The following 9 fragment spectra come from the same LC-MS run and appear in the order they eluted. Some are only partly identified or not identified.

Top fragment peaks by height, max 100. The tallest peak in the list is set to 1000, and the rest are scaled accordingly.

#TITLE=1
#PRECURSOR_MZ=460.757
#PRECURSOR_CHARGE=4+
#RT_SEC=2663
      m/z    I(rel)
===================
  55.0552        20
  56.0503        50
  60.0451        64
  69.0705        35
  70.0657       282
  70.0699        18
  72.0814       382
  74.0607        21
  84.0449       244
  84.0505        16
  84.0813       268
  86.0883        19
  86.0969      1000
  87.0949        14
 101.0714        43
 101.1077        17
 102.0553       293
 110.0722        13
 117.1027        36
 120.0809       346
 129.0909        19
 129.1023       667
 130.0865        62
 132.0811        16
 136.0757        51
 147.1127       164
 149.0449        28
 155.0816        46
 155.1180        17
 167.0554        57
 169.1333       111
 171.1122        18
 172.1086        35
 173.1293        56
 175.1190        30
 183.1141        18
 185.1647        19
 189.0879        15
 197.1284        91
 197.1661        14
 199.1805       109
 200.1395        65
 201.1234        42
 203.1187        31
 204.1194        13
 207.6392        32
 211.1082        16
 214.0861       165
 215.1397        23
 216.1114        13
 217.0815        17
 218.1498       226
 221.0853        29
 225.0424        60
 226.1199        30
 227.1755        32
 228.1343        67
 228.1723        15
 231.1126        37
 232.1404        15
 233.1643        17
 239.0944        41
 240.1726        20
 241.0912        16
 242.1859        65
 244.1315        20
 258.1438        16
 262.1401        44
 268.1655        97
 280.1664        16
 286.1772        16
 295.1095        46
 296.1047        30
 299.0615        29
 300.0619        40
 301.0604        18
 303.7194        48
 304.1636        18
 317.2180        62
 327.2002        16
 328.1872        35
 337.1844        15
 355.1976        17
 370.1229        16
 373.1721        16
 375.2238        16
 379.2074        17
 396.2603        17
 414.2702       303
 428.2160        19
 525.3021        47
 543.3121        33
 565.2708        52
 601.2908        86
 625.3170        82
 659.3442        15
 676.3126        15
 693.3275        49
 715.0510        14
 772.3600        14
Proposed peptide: IKSEEDKPGLSLEPVAK (prob. 0.90)
PTMs: none
Monoisotopic mass: 1838.9989 Da
Intensity explained: 62%
Source protein: Phosphoglycerate kinase (pgk, A0A3F3H4C0)
Position in protein: 63-79
Assigned peaks: {"y1+": 147.1127, "y1++": 74.0607, "y2+": 218.1498, "y3+": 317.2180, "y4+": 414.2702, "y4++": 207.6392, "y5+": 543.3121, "b2+": 242.1859, "y1-H2O+": 129.1023, "y1-NH3+": 130.0865, "y2-H2O+": 200.1395, "y2-NH3+": 201.1234, "y4-H2O+": 396.2603, "y5-H2O+": 525.3021, "int. GLS": 258.1438, "int. PGL": 268.1655, "int. PGLS": 355.1976, "int. EDK": 373.1721, "immonium S": 60.0451, "immonium P": 70.0657, "immonium V": 72.0814, "immonium E-H2O": 84.0449, "immonium K-NH3": 84.0813, "immonium L/I": 86.0969, "immonium K": 101.1077, "immonium E": 102.0553}

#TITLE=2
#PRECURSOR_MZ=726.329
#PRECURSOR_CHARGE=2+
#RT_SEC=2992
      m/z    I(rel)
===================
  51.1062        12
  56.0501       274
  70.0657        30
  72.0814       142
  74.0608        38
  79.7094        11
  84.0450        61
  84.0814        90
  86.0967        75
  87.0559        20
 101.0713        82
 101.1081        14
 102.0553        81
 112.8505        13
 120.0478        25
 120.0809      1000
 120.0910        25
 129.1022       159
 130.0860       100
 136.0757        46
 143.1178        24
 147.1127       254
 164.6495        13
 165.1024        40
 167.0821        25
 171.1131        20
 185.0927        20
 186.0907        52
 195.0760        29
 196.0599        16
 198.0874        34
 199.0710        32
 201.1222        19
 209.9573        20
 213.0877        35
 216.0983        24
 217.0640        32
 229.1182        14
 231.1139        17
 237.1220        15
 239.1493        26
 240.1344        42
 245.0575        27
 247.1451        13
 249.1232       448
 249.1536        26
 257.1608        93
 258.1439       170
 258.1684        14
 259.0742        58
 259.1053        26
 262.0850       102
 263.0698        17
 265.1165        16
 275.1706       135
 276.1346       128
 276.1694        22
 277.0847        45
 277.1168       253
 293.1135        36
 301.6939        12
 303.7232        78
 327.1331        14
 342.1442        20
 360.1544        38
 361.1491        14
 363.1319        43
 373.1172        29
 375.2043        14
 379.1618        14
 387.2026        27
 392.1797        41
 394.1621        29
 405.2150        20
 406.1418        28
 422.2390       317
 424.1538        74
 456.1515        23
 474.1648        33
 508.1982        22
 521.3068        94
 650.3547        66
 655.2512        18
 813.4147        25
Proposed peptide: FEM[Oxidation]NTYEVFQK (prob. 0.99)
PTMs: oxidation on M3
Monoisotopic mass: 1450.6439 Da
Intensity explained: 78%
Source protein: Threonine dehydrogenase or Mannitol dehydrogenase (Mdh) (FTRO_0013510, A0A3F3GZ18)
Position in protein: 264-274
Assigned peaks: {"y1+": 147.1127, "y2+": 275.1706, "y3+": 422.2390, "y4+": 521.3068, "y5+": 650.3547, "y6+": 813.4147, "b2+": 277.1168, "b3+": 424.1538, "y1-H2O+": 129.1022, "y1-NH3+": 130.0860, "y2-H2O+": 257.1608, "y2-NH3+": 258.1439, "y3-NH3+": 405.2150, "b2-H2O+": 259.1053, "b3-CH4SO+": 360.1544, "b3-H2O+": 406.1418, "a2+": 249.1232, "int. NT-H2O": 198.0874, "int. EV-CO": 201.1222, "int. NT": 216.0983, "int. EV": 229.1182, "int. TY-CO": 237.1220, "int. VF": 247.1451, "int. EM[Oxidation]-H2O": 259.0742, "int. M[Oxidation]N": 262.0850, "int. TY": 265.1165, "int. FQ": 276.1346, "int. EM[Oxidation]": 277.0847, "int. YE": 293.1135, "int. NTY-H2O": 361.1491, "int. M[Oxidation]NT": 363.1319, "int. VFQ": 375.2043, "int. NTY": 379.1618, "int. YEV": 392.1797, "int. TYE": 394.1621, "immonium V": 72.0814, "immonium T": 74.0608, "immonium E-H2O": 84.0450, "immonium K-NH3": 84.0814, "immonium N": 87.0559, "immonium Q": 101.0713, "immonium K": 101.1081, "immonium E": 102.0553, "immonium F": 120.0809, "immonium Y": 136.0757}

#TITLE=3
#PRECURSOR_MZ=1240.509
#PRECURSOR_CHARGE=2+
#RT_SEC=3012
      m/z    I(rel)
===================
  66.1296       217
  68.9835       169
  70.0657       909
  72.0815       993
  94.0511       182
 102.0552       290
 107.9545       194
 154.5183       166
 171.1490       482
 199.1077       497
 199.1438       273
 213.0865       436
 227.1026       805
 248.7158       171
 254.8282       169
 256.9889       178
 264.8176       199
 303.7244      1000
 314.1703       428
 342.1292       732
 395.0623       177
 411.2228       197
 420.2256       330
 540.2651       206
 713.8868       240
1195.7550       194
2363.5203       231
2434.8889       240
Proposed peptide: VVDPEPEDDDSDDISDSTESWK (prob. 0.60)
Assigned peaks: {"y3+": 420.2256, "b2+": 199.1438, "b3+": 314.1703, "b4+": 411.2228, "b5+": 540.2651, "a2+": 171.1490, "int. DPE": 342.1292, "immonium P": 70.0657, "immonium V": 72.0815, "immonium E": 102.0552}

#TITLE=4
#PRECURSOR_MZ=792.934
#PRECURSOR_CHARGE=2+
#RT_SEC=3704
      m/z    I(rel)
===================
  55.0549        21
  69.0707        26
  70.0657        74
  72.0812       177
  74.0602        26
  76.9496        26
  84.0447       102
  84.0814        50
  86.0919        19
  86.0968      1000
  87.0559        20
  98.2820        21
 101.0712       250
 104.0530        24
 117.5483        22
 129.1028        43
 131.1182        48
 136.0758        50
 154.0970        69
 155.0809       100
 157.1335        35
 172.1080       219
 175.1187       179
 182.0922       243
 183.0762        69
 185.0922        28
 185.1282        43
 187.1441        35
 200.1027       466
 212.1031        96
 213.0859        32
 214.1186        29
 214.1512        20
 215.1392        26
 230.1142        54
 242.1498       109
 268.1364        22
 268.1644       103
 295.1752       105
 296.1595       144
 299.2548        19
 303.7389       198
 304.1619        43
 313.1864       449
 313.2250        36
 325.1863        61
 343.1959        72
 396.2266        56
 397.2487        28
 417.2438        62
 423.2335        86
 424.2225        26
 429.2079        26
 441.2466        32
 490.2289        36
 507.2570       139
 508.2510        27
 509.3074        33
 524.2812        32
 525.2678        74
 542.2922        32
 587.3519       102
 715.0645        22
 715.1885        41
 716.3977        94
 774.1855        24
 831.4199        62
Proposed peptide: QAIQTLVDEGILER (prob. 0.99)
PTMs: none
Monoisotopic mass: 1583.8519 Da
Intensity explained: 75%
Source protein: GntR family (MngR) (FTRO_0060680, A0A3F3H4G2)
Position in protein: 47-60
Assigned peaks: {"y1+": 175.1187, "y2+": 304.1619, "y3+": 417.2438, "y5+": 587.3519, "y6+": 716.3977, "y7+": 831.4199, "b2+": 200.1027, "b3+": 313.1864, "b4+": 441.2466, "b5+": 542.2922, "b2-H2O+": 182.0922, "b2-NH3+": 183.0762, "b3-H2O+": 295.1752, "b3-NH3+": 296.1595, "b4-H2O+": 423.2335, "b4-NH3+": 424.2225, "b5-H2O+": 524.2812, "b5-NH3+": 525.2678, "a1+": 101.0712, "a2+": 172.1080, "int. AI-CO": 157.1335, "int. AI": 185.1282, "int. TL-CO": 187.1441, "int. QT-H2O": 212.1031, "int. TL": 215.1392, "int. QT": 230.1142, "int. IQ": 242.1498, "int. IQT-H2O": 325.1863, "int. IQT": 343.1959, "immonium V": 72.0812, "immonium T": 74.0602, "immonium E-H2O": 84.0447, "immonium L/I": 86.0968}

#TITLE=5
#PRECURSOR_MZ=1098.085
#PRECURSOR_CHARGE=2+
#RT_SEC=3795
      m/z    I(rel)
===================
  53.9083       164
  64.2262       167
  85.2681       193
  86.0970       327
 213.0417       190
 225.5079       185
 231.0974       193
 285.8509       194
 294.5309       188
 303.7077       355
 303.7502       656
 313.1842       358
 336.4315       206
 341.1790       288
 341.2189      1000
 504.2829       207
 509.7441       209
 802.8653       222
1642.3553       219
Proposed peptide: TESGTLQAIPGTPPDLLYPPK (prob. 0.60)
Assigned peaks: {"y3+": 341.2189, "y4+": 504.2829, "b2+": 231.0974, "int. LQA": 313.1842, "immonium L/I": 86.0970}

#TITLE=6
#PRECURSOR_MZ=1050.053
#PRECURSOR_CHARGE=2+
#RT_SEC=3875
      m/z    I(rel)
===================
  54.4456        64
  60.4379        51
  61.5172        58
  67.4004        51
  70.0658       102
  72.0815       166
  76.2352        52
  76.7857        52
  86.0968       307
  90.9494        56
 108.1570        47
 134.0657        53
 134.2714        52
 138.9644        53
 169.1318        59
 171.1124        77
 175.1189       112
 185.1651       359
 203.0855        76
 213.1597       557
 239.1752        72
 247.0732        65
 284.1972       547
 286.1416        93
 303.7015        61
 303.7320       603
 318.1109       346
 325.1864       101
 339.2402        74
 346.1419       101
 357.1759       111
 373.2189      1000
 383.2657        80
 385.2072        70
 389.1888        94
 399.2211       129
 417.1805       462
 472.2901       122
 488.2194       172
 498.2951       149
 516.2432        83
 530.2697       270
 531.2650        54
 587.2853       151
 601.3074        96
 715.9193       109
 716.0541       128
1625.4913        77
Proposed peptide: IVAMDVAPVQIDNNFVPTR (prob. 0.90)
PTMs: none
Monoisotopic mass: 2098.0881 Da
Intensity explained: 64%
Assigned peaks: {"y1+": 175.1189, "y3+": 373.2189, "y4+": 472.2901, "b2+": 213.1597, "b3+": 284.1972, "b5+": 530.2697, "a2+": 185.1651, "int. VA": 171.1124, "int. AM": 203.0855, "int. MD": 247.0732, "int. DVA": 286.1416, "int. AMD": 318.1109, "int. PVQ": 325.1864, "int. MDV": 346.1419, "int. QID": 357.1759, "int. VAMD": 417.1805, "immonium P": 70.0658, "immonium V": 72.0815, "immonium L/I": 86.0968}

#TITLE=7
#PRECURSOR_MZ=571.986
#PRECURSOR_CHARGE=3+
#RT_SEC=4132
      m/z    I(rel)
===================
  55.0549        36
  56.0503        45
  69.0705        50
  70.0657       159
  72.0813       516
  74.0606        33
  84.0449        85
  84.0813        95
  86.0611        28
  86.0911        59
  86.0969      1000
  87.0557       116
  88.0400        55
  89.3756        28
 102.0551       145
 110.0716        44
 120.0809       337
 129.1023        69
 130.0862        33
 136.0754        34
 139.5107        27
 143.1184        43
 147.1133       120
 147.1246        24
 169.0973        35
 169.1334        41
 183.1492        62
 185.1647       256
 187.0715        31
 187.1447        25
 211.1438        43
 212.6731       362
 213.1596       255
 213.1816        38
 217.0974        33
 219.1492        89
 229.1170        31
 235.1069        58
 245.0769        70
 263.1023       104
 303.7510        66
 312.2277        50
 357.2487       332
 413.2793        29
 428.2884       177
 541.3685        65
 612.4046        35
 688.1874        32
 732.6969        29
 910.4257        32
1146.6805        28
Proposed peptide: VLVFDGIDENALAPLK (prob. 0.90)
PTMs: none
Monoisotopic mass: 1712.9349 Da
Intensity explained: 78%
Assigned peaks: {"y1+": 147.1133, "y1++": 74.0606, "y3+": 357.2487, "y4+": 428.2884, "y5+": 541.3685, "y6+": 612.4046, "b2+": 213.1596, "b3+": 312.2277, "y1-H2O+": 129.1023, "y1-NH3+": 130.0862, "a2+": 185.1647, "int. AP": 169.0973, "int. PL-CO": 183.1492, "int. PL": 211.1438, "int. ID": 229.1170, "int. FD-CO": 235.1069, "int. DE": 245.0769, "int. FD": 263.1023, "immonium P": 70.0657, "immonium V": 72.0813, "immonium E-H2O": 84.0449, "immonium K-NH3": 84.0813, "immonium L/I": 86.0969, "immonium N": 87.0557, "immonium D": 88.0400, "immonium E": 102.0551, "immonium F": 120.0809}

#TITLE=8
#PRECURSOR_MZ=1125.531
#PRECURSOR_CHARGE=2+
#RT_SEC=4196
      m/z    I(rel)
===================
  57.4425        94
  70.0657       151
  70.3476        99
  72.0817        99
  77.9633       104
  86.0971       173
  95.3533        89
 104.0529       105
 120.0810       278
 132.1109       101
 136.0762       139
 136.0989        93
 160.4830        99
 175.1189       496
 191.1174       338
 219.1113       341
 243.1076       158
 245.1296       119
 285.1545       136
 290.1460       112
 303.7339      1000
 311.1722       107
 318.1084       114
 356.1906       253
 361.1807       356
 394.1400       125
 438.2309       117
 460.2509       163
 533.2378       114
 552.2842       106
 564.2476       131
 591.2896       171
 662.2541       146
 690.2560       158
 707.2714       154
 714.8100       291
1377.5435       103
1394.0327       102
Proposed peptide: AFMDAGNLVPDEITNAMVADR (prob. 0.90)
PTMs: none
Monoisotopic mass: 2249.0457 Da
Intensity explained: 55%
Source protein: Adenylate kinase (adk, A0A3F3H3X8)
Position in protein: 53-73
Assigned peaks: {"y1+": 175.1189, "y2+": 290.1460, "y3+": 361.1807, "y4+": 460.2509, "y5+": 591.2896, "b2+": 219.1113, "b7+": 707.2714, "b7-NH3+": 690.2560, "a2+": 191.1174, "int. AGN": 243.1076, "int. GNL": 285.1545, "int. MDA": 318.1084, "int. AGNL": 356.1906, "int. FMD": 394.1400, "immonium P": 70.0657, "immonium V": 72.0817, "immonium L/I": 86.0971, "immonium M": 104.0529, "immonium F": 120.0810}

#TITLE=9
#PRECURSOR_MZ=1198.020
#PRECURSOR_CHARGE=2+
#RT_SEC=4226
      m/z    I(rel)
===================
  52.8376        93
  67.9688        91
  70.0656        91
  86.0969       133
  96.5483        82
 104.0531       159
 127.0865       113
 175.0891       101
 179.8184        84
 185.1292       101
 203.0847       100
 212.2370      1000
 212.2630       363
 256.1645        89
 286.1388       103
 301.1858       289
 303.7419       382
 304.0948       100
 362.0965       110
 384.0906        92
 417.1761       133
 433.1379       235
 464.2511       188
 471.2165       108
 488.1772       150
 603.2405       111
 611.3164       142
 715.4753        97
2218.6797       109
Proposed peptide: AMDDMGLDYFEAPGEAAFYGPK (prob. 0.60)
Assigned peaks: {"y3+": 301.1858, "y4+": 464.2511, "y5+": 611.3164, "b2+": 203.0847, "b4+": 433.1379, "a2+": 175.0891, "int. GLD": 286.1388, "int. DMG": 304.0948, "int. DMGL": 417.1761, "immonium P": 70.0656, "immonium L/I": 86.0969, "immonium M": 104.0531}

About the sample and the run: The sample was obtained from Fructobacillus tropaeoli. Conditions of this sample: strain: CRL 2034; material: cell-free extract; medium: MRSf; time: 24 h growth; extract: size-exclusion chromatography selenium peak fraction, trypsin digest. Enzyme: trypsin. Data were collected with HCD fragmentation on Q Exactive HF.